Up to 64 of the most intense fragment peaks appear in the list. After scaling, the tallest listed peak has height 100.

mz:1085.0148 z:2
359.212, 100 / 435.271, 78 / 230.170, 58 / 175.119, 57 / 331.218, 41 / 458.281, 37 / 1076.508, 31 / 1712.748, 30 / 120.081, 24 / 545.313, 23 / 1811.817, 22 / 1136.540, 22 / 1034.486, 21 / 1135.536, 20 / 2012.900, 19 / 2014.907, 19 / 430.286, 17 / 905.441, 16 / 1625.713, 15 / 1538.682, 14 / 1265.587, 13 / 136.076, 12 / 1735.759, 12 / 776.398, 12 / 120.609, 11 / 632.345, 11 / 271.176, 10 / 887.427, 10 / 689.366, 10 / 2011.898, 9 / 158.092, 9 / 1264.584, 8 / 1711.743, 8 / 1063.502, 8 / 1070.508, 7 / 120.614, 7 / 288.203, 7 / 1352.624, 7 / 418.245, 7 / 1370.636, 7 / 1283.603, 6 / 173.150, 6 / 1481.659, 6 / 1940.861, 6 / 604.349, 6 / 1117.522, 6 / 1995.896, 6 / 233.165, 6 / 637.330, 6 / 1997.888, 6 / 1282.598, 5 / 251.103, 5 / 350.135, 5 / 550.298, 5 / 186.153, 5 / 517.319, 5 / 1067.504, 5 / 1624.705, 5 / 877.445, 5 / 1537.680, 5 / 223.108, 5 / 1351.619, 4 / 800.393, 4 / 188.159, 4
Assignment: [TMT6plex]-EVSSGSEETFSYSDFLR [near certain]
Monoisotopic mass: 2168.0112 Da
Intensity explained: 76%
Backbone bonds with an ion: 16 of 16
Ion assignments:
  120.081 Imm-F
  136.076 Imm-Y
  158.092 y1-17
  175.119 y1
  223.108 int(SY-28)
  230.170 whole tag
  251.103 int(SY)
  271.176 y2-17
  288.203 y2
  331.218 a1
  350.135 int(SDF)
  359.212 b1
  418.245 y3-17
  430.286 a2
  435.271 y3
  458.281 b2
  517.319 a3
  545.313 b3
  550.298 y4
  604.349 a4
  632.345 b4
  637.330 y5
  689.366 b5
  776.398 b6
  800.393 y6
  877.445 a7
  887.427 y7
  905.441 b7
  1034.486 b8
  1076.508 precursor-17^2
  1117.522 b9-18
  1135.536 b9
  1136.540 b9 M+1
  1264.584 y10
  1265.587 y10 M+1
  1282.598 b10
  1283.603 b10 M+1
  1351.619 b11-18
  1352.624 b11-18 M+1
  1537.680 y13
  1624.705 y14
  1711.743 y15

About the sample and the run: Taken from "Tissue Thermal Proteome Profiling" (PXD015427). The sample comes from Rattus norvegicus. Enzyme: trypsin. Data were collected with HCD fragmentation on Q Exactive.